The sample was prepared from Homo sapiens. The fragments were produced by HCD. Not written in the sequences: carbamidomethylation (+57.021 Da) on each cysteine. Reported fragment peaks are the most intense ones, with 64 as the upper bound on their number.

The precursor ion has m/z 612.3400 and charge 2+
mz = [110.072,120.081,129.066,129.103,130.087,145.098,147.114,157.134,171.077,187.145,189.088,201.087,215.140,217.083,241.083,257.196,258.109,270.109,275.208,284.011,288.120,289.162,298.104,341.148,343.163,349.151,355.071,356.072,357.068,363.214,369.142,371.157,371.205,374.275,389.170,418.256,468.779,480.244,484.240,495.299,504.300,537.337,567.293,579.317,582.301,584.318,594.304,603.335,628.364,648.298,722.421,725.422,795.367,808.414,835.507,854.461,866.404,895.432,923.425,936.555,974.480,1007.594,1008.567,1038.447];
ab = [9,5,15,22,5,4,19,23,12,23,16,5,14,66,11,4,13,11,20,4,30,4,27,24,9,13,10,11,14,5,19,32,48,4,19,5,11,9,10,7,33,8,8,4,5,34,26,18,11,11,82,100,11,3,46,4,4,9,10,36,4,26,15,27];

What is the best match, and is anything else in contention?
TDATIGQYVKK, 0.99

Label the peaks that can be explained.
722.421,y(6)
217.083,b(2)
835.507,y(7)
936.555,y(8)
504.300,y(9)^2
371.157,b(4)-H2O
288.120,b(3)
1007.594,y(9)
187.145,internal TI-CO
129.103,y(1)-H2O
275.208,y(2)
389.170,b(4)
147.114,y(1)
603.335,parent-H2O^2
189.088,a(2)
215.140,internal TI
349.151,internal GQY
270.109,b(3)-H2O
468.779,y(8)^2
484.240,b(5)-H2O
537.337,y(4)
495.299,y(9)-H2O^2
130.087,y(1)-NH3
418.256,y(7)^2
374.275,y(3)
257.196,y(2)-H2O